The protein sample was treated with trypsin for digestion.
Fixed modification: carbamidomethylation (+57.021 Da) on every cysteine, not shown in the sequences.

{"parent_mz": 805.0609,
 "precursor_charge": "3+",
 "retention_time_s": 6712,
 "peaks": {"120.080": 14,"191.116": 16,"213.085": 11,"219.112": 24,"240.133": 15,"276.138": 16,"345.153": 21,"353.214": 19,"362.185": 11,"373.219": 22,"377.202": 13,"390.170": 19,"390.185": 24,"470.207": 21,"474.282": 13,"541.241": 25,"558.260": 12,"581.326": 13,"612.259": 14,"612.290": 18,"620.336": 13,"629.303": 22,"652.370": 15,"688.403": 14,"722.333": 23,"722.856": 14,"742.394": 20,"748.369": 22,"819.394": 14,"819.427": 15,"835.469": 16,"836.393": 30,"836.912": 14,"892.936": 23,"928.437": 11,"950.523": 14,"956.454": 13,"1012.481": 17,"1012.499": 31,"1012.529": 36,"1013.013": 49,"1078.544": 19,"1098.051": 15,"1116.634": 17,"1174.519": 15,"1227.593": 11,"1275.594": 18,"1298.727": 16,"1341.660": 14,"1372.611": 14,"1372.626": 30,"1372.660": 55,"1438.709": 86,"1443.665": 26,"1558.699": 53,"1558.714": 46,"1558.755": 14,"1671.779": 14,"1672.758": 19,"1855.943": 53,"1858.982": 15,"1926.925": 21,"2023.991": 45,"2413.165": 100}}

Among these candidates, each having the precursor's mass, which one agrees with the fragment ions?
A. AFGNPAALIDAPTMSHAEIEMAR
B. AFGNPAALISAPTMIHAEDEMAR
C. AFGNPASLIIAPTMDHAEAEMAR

AFGNPAALIDAPTMSHAEIEMAR, labeled A. Matched ions (b and y): 24 for A, 16 for B and 10 for C.

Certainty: 0.99
Fragment matches:
imm. F	120.080
a2	191.116
b2	219.112
internal-PAA	240.133
b3	276.138
y3	377.202
b4	390.185
b5-NH3	470.207
b6-NH3	541.241
b6	558.260
internal-PAALID	581.326
b7	629.303
y13++	722.333
b8	742.394
y6	748.369
y7	819.394
y15++	836.393
y16++	892.936
y17++	928.437
y8	956.454
y19++	1012.499
y21++	1098.051
y10	1174.519
y11	1275.594
y12	1372.626
y13	1443.665
y14	1558.699
y15	1671.779
y18	1926.925
y19	2023.991
parent	2413.165